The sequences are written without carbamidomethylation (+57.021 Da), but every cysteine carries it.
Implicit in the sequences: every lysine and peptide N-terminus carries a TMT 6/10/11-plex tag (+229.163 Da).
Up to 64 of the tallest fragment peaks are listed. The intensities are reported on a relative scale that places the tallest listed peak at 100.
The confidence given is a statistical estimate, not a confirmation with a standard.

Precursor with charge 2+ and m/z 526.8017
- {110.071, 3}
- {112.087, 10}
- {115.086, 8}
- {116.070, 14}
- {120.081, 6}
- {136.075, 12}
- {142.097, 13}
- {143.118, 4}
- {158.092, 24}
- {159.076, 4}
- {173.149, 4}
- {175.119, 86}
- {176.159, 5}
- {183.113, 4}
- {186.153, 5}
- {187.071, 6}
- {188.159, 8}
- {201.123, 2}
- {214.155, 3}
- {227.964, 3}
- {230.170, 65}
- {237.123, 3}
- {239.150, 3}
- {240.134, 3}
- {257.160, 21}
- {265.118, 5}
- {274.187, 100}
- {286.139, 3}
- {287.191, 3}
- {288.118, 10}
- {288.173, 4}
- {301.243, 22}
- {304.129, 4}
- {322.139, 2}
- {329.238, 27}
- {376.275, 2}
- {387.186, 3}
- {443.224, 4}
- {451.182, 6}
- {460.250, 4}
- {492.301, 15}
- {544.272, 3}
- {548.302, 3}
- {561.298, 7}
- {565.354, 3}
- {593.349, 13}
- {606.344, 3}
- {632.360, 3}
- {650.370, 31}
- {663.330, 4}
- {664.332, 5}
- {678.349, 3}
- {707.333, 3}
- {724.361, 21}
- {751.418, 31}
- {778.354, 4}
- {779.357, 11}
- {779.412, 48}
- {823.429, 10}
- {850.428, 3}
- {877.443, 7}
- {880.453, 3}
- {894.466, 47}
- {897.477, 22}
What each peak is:
- y1, 175.119
- y2, 274.187
- y4, 460.250
- y5, 561.298
- y6, 724.361
- b1, 329.238
- b2, 492.301
- b3, 593.349
- b4, 650.370
- b5, 779.412
- y1-NH3, 158.092
- y2-NH3, 257.160
- y4-NH3, 443.224
- y5-NH3, 544.272
- y6-NH3, 707.333
- b4-H2O, 632.360
- a1, 301.243
- a3, 565.354
- a5, 751.418
- int TG, 159.076
- int GE, 187.071
- int YT-CO, 237.123
- int YT, 265.118
- int GEV, 286.139
- int TGE, 288.118
- int YTG-H2O, 304.129
- int YTG, 322.139
- int TGEV, 387.186
- int YTGE, 451.182
- immonium R-NH3, 112.087
- immonium Y, 136.075
- whole tag, 230.170
Sequences that fit: {"VYTGEVR": "secure"}
Modified residues: only the fixed ones
Calculated mass: 1051.5865 Da
Error: +2.2 ppm
Bonds covered: 6 of 6
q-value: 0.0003
Source protein: CAP, isoform R (CAP, Q966V0)
Protein positions: 1121-1127
Species: Drosophila melanogaster
Residues the ladder does not order: none

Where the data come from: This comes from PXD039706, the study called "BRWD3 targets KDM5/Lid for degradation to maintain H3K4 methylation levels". The sample comes from Drosophila melanogaster. The protease used was trypsin. Setup: Orbitrap Fusion, HCD.